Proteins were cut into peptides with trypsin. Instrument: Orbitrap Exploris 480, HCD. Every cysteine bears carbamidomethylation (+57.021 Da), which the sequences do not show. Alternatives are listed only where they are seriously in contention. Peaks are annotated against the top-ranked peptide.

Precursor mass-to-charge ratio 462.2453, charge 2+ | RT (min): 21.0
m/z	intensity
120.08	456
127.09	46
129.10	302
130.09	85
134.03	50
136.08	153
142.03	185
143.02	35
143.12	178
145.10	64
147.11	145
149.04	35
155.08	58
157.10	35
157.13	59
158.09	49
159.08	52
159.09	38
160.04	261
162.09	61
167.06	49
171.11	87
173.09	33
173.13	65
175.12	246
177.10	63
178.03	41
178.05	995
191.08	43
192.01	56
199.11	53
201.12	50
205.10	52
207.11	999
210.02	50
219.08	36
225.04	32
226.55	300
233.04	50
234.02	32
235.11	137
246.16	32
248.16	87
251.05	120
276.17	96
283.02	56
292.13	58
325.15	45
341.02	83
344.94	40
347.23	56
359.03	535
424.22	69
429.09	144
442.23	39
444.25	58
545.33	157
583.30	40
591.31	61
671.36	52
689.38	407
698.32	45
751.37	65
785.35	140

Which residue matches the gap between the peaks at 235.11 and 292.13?
Gap: 57.02 | Match: glycine (G) | Residue mass: 57.02

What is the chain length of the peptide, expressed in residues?
The peptide has 9 residues.

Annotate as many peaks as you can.
147.11 → y1 +K
248.16 → y2 +T
347.23 → y3 +V
545.33 → y5 +PT
689.38 → y7 +GS
235.11 → b2 +SF
292.13 → b3 +G
129.10 → y1-H2O
130.09 → y1-NH3
671.36 → y7-H2O
207.11 → a2
120.08 → imm(F)

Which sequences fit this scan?
SFGSPTVTK
Match confidence: firm
Not ruled out: none

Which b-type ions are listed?
b2 and b3.

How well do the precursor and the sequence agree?
The theoretical m/z is 462.2453, which gives an error of +0.1 ppm.

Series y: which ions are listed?
y1, y2, y3, y5 and y7.

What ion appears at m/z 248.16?
Assignment for m/z 248.16: y2, i.e. the last 2 residues (TK), charge 1+.